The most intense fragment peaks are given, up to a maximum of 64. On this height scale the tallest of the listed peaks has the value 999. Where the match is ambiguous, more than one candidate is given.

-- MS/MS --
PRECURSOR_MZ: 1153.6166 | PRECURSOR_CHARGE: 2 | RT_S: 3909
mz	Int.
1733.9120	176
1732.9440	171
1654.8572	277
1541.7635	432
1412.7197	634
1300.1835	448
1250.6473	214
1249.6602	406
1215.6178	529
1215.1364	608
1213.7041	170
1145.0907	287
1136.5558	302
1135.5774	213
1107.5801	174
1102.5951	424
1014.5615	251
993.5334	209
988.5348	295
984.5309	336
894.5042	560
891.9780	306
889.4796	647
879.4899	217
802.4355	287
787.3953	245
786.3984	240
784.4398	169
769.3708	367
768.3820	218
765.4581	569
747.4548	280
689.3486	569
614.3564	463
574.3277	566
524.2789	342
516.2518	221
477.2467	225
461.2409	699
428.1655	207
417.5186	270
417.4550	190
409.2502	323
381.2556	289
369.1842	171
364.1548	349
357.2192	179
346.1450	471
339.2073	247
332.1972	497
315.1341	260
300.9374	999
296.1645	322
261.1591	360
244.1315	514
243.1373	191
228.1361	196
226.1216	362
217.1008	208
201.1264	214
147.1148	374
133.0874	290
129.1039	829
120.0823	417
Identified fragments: 147.1148 [y1 +K], 261.1591 [y2 +N], 332.1972 [y3 +A], 461.2409 [y4 +E], 574.3277 [y5 +I], 689.3486 [y6 +D], 802.4355 [y7 +L], 889.4796 [y8 +S], 988.5348 [y9 +V], 1102.5951 [y10 +N], 1249.6602 [y11 +F], 1412.7197 [y12 +Y], 1541.7635 [y13 +E], 1654.8572 [y14 +L], 891.9780 [y15++ +K], 296.1645 [b3 +(pyro)-QAI], 409.2502 [b4 +I], 524.2789 [b5 +D], 765.4581 [b7 +KL], 894.5042 [b8 +E], 129.1039 [y1-H2O], 244.1315 [y2-NH3], 747.4548 [b7-H2O], 381.2556 [a4], 1145.0907 [p-NH3++], 201.1264 [internal SL], 243.1373 [internal LE], 315.1341 [internal EAN], 357.2192 [internal IDK], 120.0823 [Imm-F]
Proposed peptides:
1) (pyro)-QAIIDKLEYFNVSLDIEANK: 99%
Mods: cyclisation to pyroglutamate on the N-terminus | Elemental formula: C105H164N24O34 | Calculated monoisotopic mass: 2305.1842 Da | Matched intensity: 55% | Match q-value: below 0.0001 | Observed mass: 2305.219 Da | Residues whose order the peaks leave open: Q1-I3

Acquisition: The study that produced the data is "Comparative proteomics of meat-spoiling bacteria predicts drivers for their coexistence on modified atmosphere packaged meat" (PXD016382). The sample: material: bacterial cells; medium: meat simulation medium; time: exponential growth phase. Enzyme: trypsin. Acquisition details: instrument Q Exactive HF-X, fragmentation HCD.